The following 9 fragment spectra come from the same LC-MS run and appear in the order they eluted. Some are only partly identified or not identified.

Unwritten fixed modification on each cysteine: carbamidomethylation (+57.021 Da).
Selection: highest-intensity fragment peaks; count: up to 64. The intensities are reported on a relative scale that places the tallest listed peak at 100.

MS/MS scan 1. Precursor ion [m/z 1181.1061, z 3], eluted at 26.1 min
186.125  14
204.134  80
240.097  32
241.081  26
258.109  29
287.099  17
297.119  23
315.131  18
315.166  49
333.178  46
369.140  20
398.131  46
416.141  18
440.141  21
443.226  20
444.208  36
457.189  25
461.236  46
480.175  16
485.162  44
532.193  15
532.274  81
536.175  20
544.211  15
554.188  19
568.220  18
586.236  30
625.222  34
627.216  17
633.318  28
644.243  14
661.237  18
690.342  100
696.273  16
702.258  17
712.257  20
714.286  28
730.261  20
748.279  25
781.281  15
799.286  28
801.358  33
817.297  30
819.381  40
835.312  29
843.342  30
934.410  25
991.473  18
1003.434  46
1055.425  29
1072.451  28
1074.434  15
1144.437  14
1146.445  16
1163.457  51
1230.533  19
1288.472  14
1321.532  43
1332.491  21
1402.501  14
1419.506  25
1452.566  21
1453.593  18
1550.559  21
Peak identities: y2 +GK at 204.134 | y3 +E at 333.178 | y4 +Q at 461.236 | y5 +A at 532.274 | y6 +T at 633.318 | y7 +G at 690.342 | y8 +E at 819.381 | y9 +D at 934.410 | y12 +ACS(ph) at 1332.491 | y13 +S at 1419.506 | y14 +M at 1550.559 | b5 at 416.141 | b8 +SSA at 661.237 | b9 +S at 748.279 | b10 +S at 835.312 | y2-H2O at 186.125 | y3-H2O at 315.166 | y4-H2O at 443.226 | y4-NH3 at 444.208 | y8-H2O at 801.358 | y10-H3PO4 at 1003.434 | y11-H3PO4 at 1163.457 | y13-H3PO4 at 1321.532 | y14-H3PO4 at 1452.566 | b5-H2O at 398.131 | b6-H2O at 485.162 | b9-H2O at 730.261 | b10-H2O at 817.297 | b13-H2O at 1144.437 | b15-H2O at 1402.501 | internal-EQ-H2O at 240.097 | internal-EQ at 258.109 | internal-GGGD at 287.099 | internal-EQG-H2O at 297.119 | internal-EQG at 315.131 | internal-PTEEE at 586.236
Suggested sequence: EGGGDSSASSPTEEEQEQGEMSACS(ph)DEGTAQEGK
Confidence: confident, 99%
Modifications: phosphorylation on S25 | Explained intensity: 68% | Species: Mus musculus | Measured neutral mass: 3540.296 Da | Order taken from the database: E1-D5, S6-A8, P11-E20, A23-S25, G33-K34

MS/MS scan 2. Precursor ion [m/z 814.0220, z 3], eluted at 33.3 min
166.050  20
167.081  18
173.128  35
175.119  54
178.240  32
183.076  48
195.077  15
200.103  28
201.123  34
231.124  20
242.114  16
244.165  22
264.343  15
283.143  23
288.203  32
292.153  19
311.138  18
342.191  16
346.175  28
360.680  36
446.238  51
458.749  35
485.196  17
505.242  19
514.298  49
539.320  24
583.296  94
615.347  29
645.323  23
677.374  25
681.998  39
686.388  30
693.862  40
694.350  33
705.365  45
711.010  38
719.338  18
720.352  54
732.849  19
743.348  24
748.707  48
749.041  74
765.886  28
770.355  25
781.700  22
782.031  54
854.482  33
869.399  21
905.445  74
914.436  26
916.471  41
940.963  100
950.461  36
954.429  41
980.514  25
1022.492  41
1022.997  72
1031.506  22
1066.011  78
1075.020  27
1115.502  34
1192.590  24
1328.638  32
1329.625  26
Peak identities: y1 +R at 175.119 | y4 +AAE at 446.238 | y5 +H at 583.296 | y5^2 at 292.153 | y6 +H at 720.352 | y6^2 at 360.680 | y8 +PV at 916.471 | y8^2 at 458.749 | b2 +LS at 201.123 | b7 at 705.365 | y5-H2O^2 at 283.143 | y18-H3PO4^2 at 954.429 | b3-H2O at 346.175 | a2 at 173.128 | a7 at 677.374 | internal-AGGR at 342.191
Suggested sequence: LSYAGGRPPSY(ph)AGS(ph)PVHHAAER
Confidence: tentative, 40%
Next best: LSYAGGRPPS(ph)YAGS(ph)PVHHAAER (tentative, 40%); LSYAGGRPPS(ph)Y(ph)AGSPVHHAAER (doubtful, 10%)
The doubt is over which residue is modified.
Species: Mus musculus | Measured neutral mass: 2439.044 Da

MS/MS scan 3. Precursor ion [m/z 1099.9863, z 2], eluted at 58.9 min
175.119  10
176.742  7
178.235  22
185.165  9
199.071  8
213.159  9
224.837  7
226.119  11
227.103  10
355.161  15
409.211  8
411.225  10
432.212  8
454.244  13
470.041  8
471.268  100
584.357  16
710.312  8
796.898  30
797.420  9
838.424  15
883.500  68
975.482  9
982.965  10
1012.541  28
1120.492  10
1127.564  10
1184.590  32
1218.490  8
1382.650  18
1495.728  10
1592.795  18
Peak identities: y1 +R at 175.119 | y4 +PAQ at 471.268 | y5 +L at 584.357 | y8 +PTT at 883.500 | y9 +E at 1012.541 | y10 +D at 1127.564 | y11 +G at 1184.590 | b2 +VL at 213.159 | y4-NH3 at 454.244 | y13-H3PO4 at 1382.650 | y14-H3PO4 at 1495.728 | y15-H3PO4 at 1592.795 | y15-H3PO4^2 at 796.898 | b4-H3PO4 at 411.225 | b11-H3PO4 at 1218.490 | a2 at 185.165 | internal-EP at 227.103
Suggested sequence: VLDT(ph)PLS(ph)EGDEPTTLPAQR
Confidence: confident, 99%
Modifications: phosphorylation on T4 and phosphorylation on S7 | Explained intensity: 72% | Species: Mus musculus | Measured neutral mass: 2197.958 Da | Order taken from the database: V1-L2, D3-E8, P12-T14, P16-Q18

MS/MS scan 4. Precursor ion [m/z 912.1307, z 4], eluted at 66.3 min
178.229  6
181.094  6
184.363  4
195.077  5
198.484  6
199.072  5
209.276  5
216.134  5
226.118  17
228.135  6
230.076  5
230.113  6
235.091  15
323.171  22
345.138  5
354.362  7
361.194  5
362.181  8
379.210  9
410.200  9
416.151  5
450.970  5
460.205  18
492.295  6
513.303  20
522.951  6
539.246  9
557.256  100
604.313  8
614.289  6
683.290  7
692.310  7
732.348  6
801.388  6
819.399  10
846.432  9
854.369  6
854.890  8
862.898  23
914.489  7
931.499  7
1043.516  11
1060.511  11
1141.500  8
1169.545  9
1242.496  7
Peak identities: none
Suggested sequence: none found
Measured neutral mass: 3644.494 Da

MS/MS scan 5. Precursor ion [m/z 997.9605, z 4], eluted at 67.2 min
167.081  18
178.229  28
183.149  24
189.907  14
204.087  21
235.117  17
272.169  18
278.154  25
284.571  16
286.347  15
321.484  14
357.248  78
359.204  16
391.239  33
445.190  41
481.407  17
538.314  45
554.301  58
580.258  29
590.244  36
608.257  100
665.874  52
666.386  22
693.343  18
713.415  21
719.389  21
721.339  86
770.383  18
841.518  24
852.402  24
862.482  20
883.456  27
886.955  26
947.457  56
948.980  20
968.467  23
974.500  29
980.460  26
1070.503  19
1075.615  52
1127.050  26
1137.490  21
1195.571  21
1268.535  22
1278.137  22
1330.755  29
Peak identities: y3 +PLK at 357.248 | y6 +IQD at 713.415 | y7 +K at 841.518 | y9 +PH at 1075.615 | y9^2 at 538.314 | y12 +PSA at 1330.755 | y12^2 at 665.874 | y21^2 at 1127.050 | b10-H3PO4 at 1137.490
Suggested sequence: T(ph)PSELHNDNFSLSTIAEGSHPNDDPSAPHKIQDPLK
Confidence: tentative, 45%
Next best: TPS(ph)ELHNDNFSLSTIAEGSHPNDDPSAPHKIQDPLK (doubtful, 5%); other (tentative, 50%)
The doubt is over which residue is modified.
Measured neutral mass: 3987.813 Da

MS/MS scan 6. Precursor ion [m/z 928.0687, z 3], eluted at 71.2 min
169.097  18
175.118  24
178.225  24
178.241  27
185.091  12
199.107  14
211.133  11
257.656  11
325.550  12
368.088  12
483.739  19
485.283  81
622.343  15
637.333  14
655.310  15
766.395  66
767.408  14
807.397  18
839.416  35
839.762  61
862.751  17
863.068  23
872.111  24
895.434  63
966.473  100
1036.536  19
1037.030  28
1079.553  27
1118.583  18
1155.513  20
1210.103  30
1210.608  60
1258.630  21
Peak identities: y1 +R at 175.118 | y4 +PNV at 485.283 | y5 +H at 622.343 | y7 +GS at 766.395 | y8 +E at 895.434 | y9 +A at 966.473 | y9^2 at 483.739 | y10 +I at 1079.553 | b2 +TP at 199.107 | b10 at 1155.513 | internal-PS at 185.091
Suggested sequence: TPSELHNDNFS(ph)LS(ph)TIAEGSHPNVR
Confidence: doubtful, 30%
Next best: TPS(ph)ELHNDNFS(ph)LSTIAEGSHPNVR (doubtful, 20%); TPS(ph)ELHNDNFSLS(ph)TIAEGSHPNVR (doubtful, 15%); TPSELHNDNFS(ph)LST(ph)IAEGSHPNVR (doubtful, 5%); other (doubtful, 30%)
The doubt is over which residue is modified.
Measured neutral mass: 2781.184 Da

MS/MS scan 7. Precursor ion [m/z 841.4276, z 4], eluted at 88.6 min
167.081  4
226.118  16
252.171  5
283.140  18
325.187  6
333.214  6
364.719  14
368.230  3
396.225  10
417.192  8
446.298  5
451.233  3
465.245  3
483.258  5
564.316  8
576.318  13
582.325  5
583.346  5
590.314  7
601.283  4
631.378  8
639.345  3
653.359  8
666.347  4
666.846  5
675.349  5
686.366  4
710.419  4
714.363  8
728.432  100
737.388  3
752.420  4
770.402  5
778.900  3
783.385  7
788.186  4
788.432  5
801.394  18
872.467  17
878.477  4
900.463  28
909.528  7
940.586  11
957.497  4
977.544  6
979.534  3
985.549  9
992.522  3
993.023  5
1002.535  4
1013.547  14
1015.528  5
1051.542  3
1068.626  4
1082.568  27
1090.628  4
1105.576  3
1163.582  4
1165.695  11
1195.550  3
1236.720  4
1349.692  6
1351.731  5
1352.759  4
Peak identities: y3 +SVK at 333.214 | y4 +L at 446.298 | y6 +GQ at 631.378 | y7 +P at 728.432 | y7^2 at 364.719 | y9 +VL at 940.586 | y11 +PQ at 1165.695 | y11^2 at 583.346 | y18^2 at 909.528 | y19^2 +S(ph) at 993.023 | b3 +MER at 417.192 | b5 +PS at 601.283 | b6 +I at 714.363 | b7 +S at 801.394 | b8 +V at 900.463 | b9 +I at 1013.547 | y7-H2O at 710.419 | b7-H2O at 783.385 | b10-H3PO4 at 1082.568 | b11-H3PO4^2 at 590.314 | a6 at 686.366 | a8 at 872.467 | a9 at 985.549 | internal-PQ at 226.118 | internal-PGQ at 283.140 | internal-PQV at 325.187 | internal-APQV at 396.225 | internal-PGQLS at 483.258 | internal-PGALKD at 582.325
Suggested sequence: MERPSISVIS(ph)PTS(ph)PGALKDAPQVLPGQLSVK
Confidence: fairly confident, 95%
Modifications: phosphorylation on S10 and phosphorylation on S13 | Explained intensity: 71% | Species: Mus musculus | Measured neutral mass: 3361.681 Da | Order taken from the database: M1-R3, P4-S5, S10-T12, P14-A20, P21-Q22, V23-L24, G26-Q27, S29-K31

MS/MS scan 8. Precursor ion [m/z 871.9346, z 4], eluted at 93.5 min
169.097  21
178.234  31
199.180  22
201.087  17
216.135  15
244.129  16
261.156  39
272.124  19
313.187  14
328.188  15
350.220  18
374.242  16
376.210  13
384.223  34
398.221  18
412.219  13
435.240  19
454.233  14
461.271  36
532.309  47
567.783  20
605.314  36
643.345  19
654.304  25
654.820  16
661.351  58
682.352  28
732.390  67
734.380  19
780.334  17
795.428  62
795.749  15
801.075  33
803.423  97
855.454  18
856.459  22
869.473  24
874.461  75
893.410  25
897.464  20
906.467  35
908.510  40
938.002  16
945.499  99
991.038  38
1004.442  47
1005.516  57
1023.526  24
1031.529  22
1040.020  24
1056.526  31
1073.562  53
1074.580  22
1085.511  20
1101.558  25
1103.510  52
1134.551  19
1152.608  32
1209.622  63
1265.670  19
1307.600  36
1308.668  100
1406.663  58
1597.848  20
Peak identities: y2 +NK at 261.156 | y3 +L at 374.242 | y4 +S at 461.271 | y5 +A at 532.309 | y6 +E at 661.351 | y7 +A at 732.390 | y8 +A at 803.423 | y9 +A at 874.461 | y10 +A at 945.499 | y11 +Q at 1073.562 | y20^2 at 1040.020 | b9 at 1004.442 | b10 +V at 1103.510 | b12 +FG at 1307.600 | b12^2 at 654.304 | b13 +V at 1406.663 | y2-NH3 at 244.129 | y6-H2O at 643.345 | y9-H2O at 856.459 | y11-NH3 at 1056.526 | y16-H3PO4 at 1597.848 | y20-H3PO4^2 at 991.038 | b9-H3PO4 at 906.467 | b10-H2O at 1085.511 | b11-H3PO4 at 1152.608 | b12-H3PO4 at 1209.622 | b12-H3PO4^2 at 605.314 | a2 at 199.180 | internal-PA at 169.097 | internal-AE at 201.087 | internal-SK at 216.135 | internal-AAE at 272.124 | internal-LQA at 313.187 | internal-PASK at 384.223
Suggested sequence: ILS(ph)DVTHSAVFGVPASKS(ph)TQLLQAAAAEASLNK
Confidence: doubtful, 20%
Next best: ILSDVTHS(ph)AVFGVPASKS(ph)TQLLQAAAAEASLNK (doubtful, 15%); ILS(ph)DVTHSAVFGVPASKST(ph)QLLQAAAAEASLNK (doubtful, 10%); ILSDVTHS(ph)AVFGVPASKST(ph)QLLQAAAAEASLNK (doubtful, 10%); other (tentative, 45%)
The doubt is over which residue is modified.
Measured neutral mass: 3483.709 Da

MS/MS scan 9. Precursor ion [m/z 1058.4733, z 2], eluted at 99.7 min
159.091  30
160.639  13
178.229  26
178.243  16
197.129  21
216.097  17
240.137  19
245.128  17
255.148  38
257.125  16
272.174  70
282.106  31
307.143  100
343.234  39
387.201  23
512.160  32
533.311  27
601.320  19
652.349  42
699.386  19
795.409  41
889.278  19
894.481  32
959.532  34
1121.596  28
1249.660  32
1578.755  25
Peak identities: y2 +CK at 307.143 | y4 +LI at 533.311 | y6 +FD at 795.409 | y7 +V at 894.481 | y9 +QV at 1121.596 | y10 +Q at 1249.660 | y13 +DDV at 1578.755
Suggested sequence: ASS(ph)PDDDVQQVVFDLICK
Confidence: leaning, 75%
Next best: AS(ph)SPDDDVQQVVFDLICK (doubtful, 15%)
The doubt is over which residue is modified.
Species: Mus musculus | Measured neutral mass: 2114.932 Da

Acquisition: Sample organism: Mus musculus. Sample details: strain: C57; material: sensorimotor cortex homogenate; treatment: alpha-synuclein preformed fibrils; time: 3 months post-injection; extract: phosphopeptide enrichment (PolyMAC). Cleavage enzyme: trypsin. For these measurements the instrument was Orbitrap Fusion Lumos and fragmentation was done by HCD.